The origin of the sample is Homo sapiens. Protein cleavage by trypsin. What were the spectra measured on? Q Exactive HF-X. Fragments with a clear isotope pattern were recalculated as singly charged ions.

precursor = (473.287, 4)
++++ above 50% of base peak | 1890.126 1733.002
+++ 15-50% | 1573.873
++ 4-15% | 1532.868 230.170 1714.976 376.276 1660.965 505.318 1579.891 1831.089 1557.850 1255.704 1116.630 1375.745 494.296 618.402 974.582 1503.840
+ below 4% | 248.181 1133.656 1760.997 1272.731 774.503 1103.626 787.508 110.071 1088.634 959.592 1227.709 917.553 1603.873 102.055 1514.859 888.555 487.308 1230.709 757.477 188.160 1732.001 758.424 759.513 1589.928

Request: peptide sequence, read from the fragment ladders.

The precursor m/z of 473.287 at charge 4+ translates to a neutral mass of 1889.119 Da.

y ladder from the C-terminus, baseline water + proton = 19.018:
y1 376.276: +357.258 = K(+229.16)
y2 505.318: +129.042 = E
y3 618.402: +113.084 = L/I
y4 774.503: +156.101 = R
y6 974.582: +200.079 = a gap, perhaps A + E
y7 1103.626: +129.044 = E
y9 1589.928: +486.302 = a gap, perhaps E + K(+229.16)
MH+ exceeds the last y ion by 300.20, corresponding to A with the terminal +229.16

From a start of one proton (1.007), the b ions read from the N-terminal end:
b? 787.508: +786.501 = an unassigned stretch
b? 1116.630: +329.122 = an unassigned stretch
b? 1272.731: +156.101 = R
b? 1514.859: +242.128 = a gap, perhaps E + L/I
Gap between the last b ion and the whole peptide (MH+, less water): 357.26 = K(+229.16)

Combined: [TMT6plex]-A<gap 486.302>E<gap 200.079>RLEK[TMT6plex]. These steps give only the mass of each gap. Each L may be isoleucine.

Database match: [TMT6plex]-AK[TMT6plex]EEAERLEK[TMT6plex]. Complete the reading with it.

486.302: K[TMT6plex]E, 486.300 by calculation
200.079: AE, 200.080 by calculation
The whole peptide comes to 1889.119 Da, against 1889.119 measured.

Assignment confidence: 0.99
Ions assigned: 102.06 = immonium E, 230.17 = intact tag, 376.28 = y1, 487.31 = y2-H2O, 494.30 = b5^2, 505.32 = y2, 618.40 = y3, 757.48 = y4-NH3, 759.51 = a3, 774.50 = y4, 787.51 = b3, 974.58 = y6, 1088.63 = a6, 1103.63 = y7, 1116.63 = b6, 1255.70 = b7-NH3, 1272.73 = b7, 1514.86 = b9, 1589.93 = y9, 1890.13 = prec